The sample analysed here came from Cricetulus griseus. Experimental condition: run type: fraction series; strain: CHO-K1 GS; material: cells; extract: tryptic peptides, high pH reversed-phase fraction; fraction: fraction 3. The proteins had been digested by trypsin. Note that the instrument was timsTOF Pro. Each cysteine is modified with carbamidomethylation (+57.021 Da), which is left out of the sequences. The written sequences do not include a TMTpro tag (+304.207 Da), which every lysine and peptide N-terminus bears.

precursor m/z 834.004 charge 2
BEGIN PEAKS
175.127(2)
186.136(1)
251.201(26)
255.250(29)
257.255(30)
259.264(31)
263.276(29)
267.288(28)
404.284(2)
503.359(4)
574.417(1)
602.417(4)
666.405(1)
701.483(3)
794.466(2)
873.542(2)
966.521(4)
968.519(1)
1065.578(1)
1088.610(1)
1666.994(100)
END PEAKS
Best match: VVVVGDQSAGK [probable, 90%]
PTMs: only the fixed ones
Monoisotopic mass: 1665.9911 Da
Cleavages seen: 7 of 10
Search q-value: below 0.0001
Taxon: Cricetulus griseus
Neutral mass: 1665.993 Da
Residues whose order the peaks leave open: G5-D6, A9-K11
Fragment ions:
y4 666.41
y5 794.47
y7 966.52
y8 1065.58
b1 404.28
b2 503.36
b3 602.42
b4 701.48
b6 873.54
b8 1088.61
a3 574.42
p 1666.99